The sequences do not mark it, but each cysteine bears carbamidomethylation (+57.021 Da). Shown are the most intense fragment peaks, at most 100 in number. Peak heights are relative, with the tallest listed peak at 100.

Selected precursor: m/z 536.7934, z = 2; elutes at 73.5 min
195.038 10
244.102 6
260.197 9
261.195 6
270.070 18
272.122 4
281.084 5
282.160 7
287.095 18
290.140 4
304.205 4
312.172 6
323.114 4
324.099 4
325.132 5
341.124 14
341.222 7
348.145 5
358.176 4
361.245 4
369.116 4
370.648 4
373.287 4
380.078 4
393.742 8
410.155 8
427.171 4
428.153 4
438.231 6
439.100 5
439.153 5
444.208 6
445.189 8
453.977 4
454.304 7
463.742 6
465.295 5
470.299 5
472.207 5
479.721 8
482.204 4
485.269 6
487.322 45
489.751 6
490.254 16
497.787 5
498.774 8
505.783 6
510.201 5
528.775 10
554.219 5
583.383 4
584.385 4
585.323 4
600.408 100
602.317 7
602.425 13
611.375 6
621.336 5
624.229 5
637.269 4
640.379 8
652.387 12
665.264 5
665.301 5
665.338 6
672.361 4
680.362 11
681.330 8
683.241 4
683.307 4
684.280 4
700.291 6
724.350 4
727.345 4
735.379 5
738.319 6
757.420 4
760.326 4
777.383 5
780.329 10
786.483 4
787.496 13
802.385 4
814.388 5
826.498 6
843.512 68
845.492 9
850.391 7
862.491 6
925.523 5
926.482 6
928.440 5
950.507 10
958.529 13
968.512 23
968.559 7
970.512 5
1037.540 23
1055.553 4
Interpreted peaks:
260.20	y2+
270.07	b3-NH3+
287.10	b3+
373.29	y3+
393.74	y6++
470.30	y4-NH3+
487.32	y4+
583.38	y5-NH3+
600.41	y5+
700.29	b6+
786.48	y6+
826.50	y7-NH3+
843.51	y7+
926.48	b8+
958.53	y8+
Candidate sequences:
#1 NDGWLNILK | 0.99
Modified residues: none | Elemental formula: C49H77N13O14 | Calculated monoisotopic mass: 1071.5713 Da | Backbone bonds with an ion: 8 of 8 | Source protein: Polygalacturonase-like protein Glycoside hydrolase family 28 (Fjoh_4088, A5FCH6) | Residues: 20-28 | Protein's organism: Flavobacterium johnsoniae | Measured neutral mass: 1071.572 Da | Termini: one end was not made by the enzyme | Stretches of unproven order: none

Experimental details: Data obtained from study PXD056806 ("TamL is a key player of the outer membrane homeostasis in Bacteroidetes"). Derived from Flavobacterium johnsoniae. The sample: medium: CYE medium. The protease here was trypsin. MS/MS acquired on timsTOF Pro.